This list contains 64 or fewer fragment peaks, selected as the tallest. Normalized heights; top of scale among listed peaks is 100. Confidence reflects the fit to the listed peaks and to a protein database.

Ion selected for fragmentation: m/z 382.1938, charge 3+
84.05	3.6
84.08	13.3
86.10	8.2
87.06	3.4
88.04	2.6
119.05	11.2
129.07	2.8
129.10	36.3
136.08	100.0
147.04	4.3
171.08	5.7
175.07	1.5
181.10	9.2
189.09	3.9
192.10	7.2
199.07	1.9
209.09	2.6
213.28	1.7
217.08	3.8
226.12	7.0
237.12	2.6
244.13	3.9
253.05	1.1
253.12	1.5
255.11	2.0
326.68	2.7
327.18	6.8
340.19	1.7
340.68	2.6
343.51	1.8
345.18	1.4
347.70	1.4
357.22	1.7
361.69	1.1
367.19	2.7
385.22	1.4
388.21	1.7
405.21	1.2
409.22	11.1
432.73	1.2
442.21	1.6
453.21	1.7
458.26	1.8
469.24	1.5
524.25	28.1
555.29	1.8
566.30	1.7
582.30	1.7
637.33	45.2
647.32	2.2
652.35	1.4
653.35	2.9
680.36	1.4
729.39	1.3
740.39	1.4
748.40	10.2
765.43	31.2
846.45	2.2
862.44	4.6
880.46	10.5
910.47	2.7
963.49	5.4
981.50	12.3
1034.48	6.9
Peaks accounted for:
253.12	y2
409.22	y3
524.25	y4
637.33	y5
765.43	y6
880.46	y7
981.50	y8
748.40	y6-NH3
862.44	y7-H2O
963.49	y8-H2O
237.12	a2
189.09	TD-CO internal
199.07	TD-H2O internal
217.08	TD internal
244.13	DK internal
345.18	TDK internal
357.22	DKI internal
385.22	IDR internal
458.26	TDKI internal
84.08	imm. K-NH3
86.10	imm. L/I
88.04	imm. D
136.08	imm. Y
Proposed peptide: YTDKIDRYA
Reliability: 99%
Close rivals: -
Mods: none
Elemental formula: C51H77N13O17
Monoisotopic mass: 1143.5560 Da
Matched intensity: 66%
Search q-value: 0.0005
Protein: Tetraspanin-4 (TSPAN4, O14817)
Protein positions: 107-115
Organism: Homo sapiens
Neutral mass: 1143.560 Da
Order not shown by the fragments: Y8-A9

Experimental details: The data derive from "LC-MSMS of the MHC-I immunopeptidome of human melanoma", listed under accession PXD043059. This one is from Homo sapiens. The study maps the MHC class I immunopeptidome of human melanoma to identify tumor antigens for immunotherapy. HLA class I-bound peptides were immunopurified and sequenced by LC-MS/MS, and the peptides were identified against sample-specific databases built from RNA-sequencing. The deposited runs come from several melanoma samples (cell lines or tumor tissues), each injected once or twice, with no treatment groups. Experimental condition: extract: MHC class I immunoprecipitated peptides. These are peptides measured without any protease digest. Note that the instrument was orbitrap.